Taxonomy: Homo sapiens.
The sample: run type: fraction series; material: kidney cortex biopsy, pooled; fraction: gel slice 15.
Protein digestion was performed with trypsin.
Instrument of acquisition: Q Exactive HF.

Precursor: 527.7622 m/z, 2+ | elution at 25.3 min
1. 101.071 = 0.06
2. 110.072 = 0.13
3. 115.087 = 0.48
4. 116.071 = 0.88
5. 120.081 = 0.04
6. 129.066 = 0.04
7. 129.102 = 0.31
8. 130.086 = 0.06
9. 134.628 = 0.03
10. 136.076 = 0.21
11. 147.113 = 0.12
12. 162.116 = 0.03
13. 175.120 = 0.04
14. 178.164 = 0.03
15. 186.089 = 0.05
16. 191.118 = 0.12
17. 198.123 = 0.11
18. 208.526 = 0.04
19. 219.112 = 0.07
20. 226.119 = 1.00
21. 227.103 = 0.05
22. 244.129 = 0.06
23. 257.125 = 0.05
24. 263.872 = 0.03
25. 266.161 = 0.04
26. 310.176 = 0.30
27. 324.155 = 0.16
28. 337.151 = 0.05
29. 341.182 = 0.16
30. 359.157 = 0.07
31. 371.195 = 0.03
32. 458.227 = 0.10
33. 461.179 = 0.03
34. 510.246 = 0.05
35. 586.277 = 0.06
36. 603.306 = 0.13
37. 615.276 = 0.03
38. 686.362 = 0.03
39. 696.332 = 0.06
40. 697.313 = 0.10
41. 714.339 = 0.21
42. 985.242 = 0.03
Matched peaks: 116.071 [y1], 341.182 [y3], 244.129 [b2], 359.157 [b3], 458.227 [b4], 586.277 [b6], 714.339 [b7], 324.155 [y3-NH3], 226.119 [b2-H2O], 227.103 [b2-NH3], 696.332 [b7-H2O], 697.313 [b7-NH3], 129.066 [int AG], 186.089 [int GQ], 257.125 [int AGQ], 101.071 [immonium Q]
Likeliest peptide: DKDVAGQPQP
Estimated confidence: 99%
Other contenders: n/a
Modifications: none; Calculated mass: 1053.5091 Da; Precursor mass error: +0.7 ppm; Bond coverage: 6 of 9; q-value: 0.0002; Protein match: Large neutral amino acids transporter small subunit 2 (SLC7A8, Q9UHI5); Protein's organism: Homo sapiens; Measured neutral mass: 1053.510 Da